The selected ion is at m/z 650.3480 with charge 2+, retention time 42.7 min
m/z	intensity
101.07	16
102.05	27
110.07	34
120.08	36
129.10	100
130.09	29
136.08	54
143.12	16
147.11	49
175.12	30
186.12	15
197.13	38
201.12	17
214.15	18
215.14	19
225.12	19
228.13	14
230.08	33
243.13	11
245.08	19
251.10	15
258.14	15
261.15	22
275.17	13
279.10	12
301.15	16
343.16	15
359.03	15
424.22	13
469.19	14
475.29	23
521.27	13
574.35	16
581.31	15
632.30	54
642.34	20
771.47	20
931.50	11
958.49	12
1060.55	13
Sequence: DNLAQIEQQIK, probability 60%; or another sequence or form, probability 40%
Matched peaks: 101.07: imm(Q); 102.05: imm(E); 129.10: y1-H2O; 130.09: y1-NH3; 147.11: y1; 230.08: b2; 343.16: b3

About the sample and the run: Enzymatic digestion was performed using trypsin. Note that the instrument was Q Exactive HF.